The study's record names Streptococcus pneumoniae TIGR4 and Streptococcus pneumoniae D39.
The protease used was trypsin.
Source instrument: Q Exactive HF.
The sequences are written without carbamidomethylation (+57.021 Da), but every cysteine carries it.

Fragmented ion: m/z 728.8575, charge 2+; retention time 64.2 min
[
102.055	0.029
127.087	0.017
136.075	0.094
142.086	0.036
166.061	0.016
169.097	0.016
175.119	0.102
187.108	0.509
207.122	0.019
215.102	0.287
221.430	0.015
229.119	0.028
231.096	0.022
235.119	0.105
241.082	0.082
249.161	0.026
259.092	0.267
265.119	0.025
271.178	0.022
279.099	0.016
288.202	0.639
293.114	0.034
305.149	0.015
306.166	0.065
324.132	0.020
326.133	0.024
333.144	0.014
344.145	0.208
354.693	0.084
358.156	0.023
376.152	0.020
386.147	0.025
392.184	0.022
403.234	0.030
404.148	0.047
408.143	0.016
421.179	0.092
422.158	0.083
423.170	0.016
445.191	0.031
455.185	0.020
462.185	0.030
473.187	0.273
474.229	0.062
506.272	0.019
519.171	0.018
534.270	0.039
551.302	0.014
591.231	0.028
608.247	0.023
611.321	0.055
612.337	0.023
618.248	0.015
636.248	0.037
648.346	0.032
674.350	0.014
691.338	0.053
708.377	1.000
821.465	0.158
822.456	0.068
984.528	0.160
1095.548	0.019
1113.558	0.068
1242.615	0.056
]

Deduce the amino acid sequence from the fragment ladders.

The uncharged mass of the precursor at m/z 728.8575 (2+) is 1455.700 Da.

The y-ion series, read from the C-terminus, with a start of 19.018 (water plus a proton):
y1 175.119: +156.101 = R
y2 288.202: +113.083 = L/I
y3 403.234: +115.032 = D
y5 611.321: +208.087 = possibly A + H (order not shown)
y6 708.377: +97.056 = P
y7 821.465: +113.088 = L/I
y8 984.528: +163.063 = Y
y9 1113.558: +129.030 = E
y10 1242.615: +129.057 = E
What is left from the last y ion to MH+: 214.09 = possibly D + V (order not shown)

b fragments, read from the N-terminus, starting with one proton (1.007):
b2 215.102: +214.095 = possibly D + V (order not shown)
b3 344.145: +129.043 = E
b4 473.187: +129.042 = E
b5 636.248: +163.061 = Y

Sequence with mass gaps: <214.095>EEYLP<208.087>DLR. L is written for L/I.

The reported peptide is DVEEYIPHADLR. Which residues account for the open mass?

214.095: DV, 214.095 by calculation
208.087: HA, 208.096 by calculation
Whole peptide: calculated 1455.699 Da, measured 1455.700.

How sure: 0.99
Labelled peaks: 102.055 imm E; 136.075 imm Y; 175.119 y1; 187.108 a2; 207.122 internal-PH-28; 215.102 b2; 229.119 internal-VE; 231.096 internal-EE-28; 235.119 internal-PH; 241.082 internal-EE-18; 259.092 internal-EE; 265.119 internal-EY-28; 271.178 y2-17; 288.202 y2; 293.114 internal-EY; 324.132 internal-HAD; 326.133 b3-18; 344.145 b3; 354.693 y6^2+; 403.234 y3; 404.148 internal-EEY-18; 422.158 internal-EEY; 445.191 a4; 473.187 b4; 534.270 internal-PHADL; 611.321 y5; 618.248 b5-18; 636.248 b5; 708.377 y6; 821.465 y7; 984.528 y8; 1095.548 y9-18; 1113.558 y9; 1242.615 y10